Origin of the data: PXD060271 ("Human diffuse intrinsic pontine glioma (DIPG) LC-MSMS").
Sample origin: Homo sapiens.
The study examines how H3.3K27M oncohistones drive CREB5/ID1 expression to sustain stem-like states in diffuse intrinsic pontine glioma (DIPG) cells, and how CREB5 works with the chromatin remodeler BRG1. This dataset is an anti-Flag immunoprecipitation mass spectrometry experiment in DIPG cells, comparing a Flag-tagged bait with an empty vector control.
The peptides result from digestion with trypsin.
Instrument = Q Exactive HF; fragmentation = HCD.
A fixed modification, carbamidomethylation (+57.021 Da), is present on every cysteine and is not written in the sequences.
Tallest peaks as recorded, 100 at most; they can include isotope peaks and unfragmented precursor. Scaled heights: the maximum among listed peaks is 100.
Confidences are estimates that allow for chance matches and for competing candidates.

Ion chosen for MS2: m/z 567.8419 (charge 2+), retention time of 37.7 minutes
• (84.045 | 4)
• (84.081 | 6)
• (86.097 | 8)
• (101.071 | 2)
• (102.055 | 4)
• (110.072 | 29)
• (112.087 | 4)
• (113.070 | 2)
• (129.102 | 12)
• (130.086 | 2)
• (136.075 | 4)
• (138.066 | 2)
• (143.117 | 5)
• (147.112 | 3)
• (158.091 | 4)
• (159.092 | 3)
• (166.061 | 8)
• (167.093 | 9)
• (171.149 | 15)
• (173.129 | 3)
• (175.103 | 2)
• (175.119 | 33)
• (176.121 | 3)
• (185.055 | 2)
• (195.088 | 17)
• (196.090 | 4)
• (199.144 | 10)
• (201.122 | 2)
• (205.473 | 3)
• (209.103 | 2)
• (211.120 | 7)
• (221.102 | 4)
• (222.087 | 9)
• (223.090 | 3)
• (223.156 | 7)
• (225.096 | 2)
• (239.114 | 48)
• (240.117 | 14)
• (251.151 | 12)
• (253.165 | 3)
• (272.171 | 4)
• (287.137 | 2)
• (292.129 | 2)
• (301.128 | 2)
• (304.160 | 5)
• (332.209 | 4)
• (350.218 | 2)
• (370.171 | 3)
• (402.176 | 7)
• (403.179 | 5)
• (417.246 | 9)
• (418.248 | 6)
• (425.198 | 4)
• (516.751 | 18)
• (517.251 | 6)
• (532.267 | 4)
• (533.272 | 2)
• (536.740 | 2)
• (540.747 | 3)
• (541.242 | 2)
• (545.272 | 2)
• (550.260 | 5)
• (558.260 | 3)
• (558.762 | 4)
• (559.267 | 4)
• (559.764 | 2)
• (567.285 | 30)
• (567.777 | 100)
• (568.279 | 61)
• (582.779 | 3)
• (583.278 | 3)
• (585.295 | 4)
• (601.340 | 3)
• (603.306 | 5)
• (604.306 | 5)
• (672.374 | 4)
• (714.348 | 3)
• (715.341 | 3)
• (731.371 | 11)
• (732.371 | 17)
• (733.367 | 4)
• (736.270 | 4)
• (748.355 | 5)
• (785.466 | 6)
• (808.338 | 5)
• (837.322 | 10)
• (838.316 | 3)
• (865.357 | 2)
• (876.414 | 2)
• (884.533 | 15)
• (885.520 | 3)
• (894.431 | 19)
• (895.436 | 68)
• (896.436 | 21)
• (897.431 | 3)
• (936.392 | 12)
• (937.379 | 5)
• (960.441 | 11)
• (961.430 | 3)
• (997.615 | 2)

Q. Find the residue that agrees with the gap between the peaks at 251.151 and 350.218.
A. Subtraction gives 99.067, which matches the residue mass of valine (V) (99.068).

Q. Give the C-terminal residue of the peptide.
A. The residue is arginine (R).

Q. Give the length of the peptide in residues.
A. Residue count: 11.

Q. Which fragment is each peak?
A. y1 = 175.119; y2 = 272.171; y6 = 601.340; y7 = 672.374; y8 = 785.466; y9 = 884.533; y10 = 997.615; b2 = 251.151; b3 = 350.218; y1-NH3 = 158.091; b3-H2O = 332.209; a2 = 223.156; immonium K-NH3 = 84.081; immonium L/I = 86.097; immonium H = 110.072; immonium R-NH3 = 112.087; y1 isotope = 176.121

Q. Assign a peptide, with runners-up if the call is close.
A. HLVLAGGSKPR
Conf.: 99%
Not ruled out: none